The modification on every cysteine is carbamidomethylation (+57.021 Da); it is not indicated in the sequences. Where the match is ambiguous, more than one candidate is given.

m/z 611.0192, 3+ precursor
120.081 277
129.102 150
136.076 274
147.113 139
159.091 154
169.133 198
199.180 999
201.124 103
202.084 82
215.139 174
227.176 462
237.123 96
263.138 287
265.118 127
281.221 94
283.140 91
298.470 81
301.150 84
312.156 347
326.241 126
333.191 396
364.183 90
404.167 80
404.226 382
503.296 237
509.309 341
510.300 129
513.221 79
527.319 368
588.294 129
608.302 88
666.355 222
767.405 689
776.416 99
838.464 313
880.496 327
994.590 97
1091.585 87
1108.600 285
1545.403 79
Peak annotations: {"y1 +K": 147.11, "y2 +W": 333.19, "y3 +A": 404.23, "y4 +V": 503.30, "y5 +Y": 666.36, "y6 +T": 767.41, "y7 +L": 880.50, "y9 +DI": 1108.60, "b2 +LI": 227.18, "b3 +V": 326.24, "b5 +SN": 527.32, "b8 +PVD": 838.46, "y1-H2O": 129.10, "y9-NH3": 1091.59, "b5-H2O": 509.31, "b5-NH3": 510.30, "a2": 199.18, "internal LT": 215.14, "internal TY-CO": 237.12, "internal YV": 263.14, "internal TY": 265.12, "internal VSN-H2O": 283.14, "internal VSN": 301.15, "internal PVD": 312.16, "internal TYV": 364.18, "imm. Y": 136.08, "imm. W": 159.09}
Ranking:
1. LIVSNPVDILTYVAWK, high, 85%
2. IIVSNPVDILTYVAWK, very low, 10%
Leucine and isoleucine cannot be told apart here.
Formula: C88H139N19O23
Calculated mass: 1830.0291 Da
Precursor error: +3.6 ppm
Intensity explained: 83%
Bonds covered: 12 of 15
Residues whose order the peaks leave open: S4-N5, P6-V7

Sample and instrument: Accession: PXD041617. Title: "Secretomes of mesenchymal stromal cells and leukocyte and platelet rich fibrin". Organism of origin: Homo sapiens. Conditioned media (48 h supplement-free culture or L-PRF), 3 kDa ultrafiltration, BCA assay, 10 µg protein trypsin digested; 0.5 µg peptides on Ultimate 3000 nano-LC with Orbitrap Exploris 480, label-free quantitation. The digestion used trypsin. Frag. method: HCD.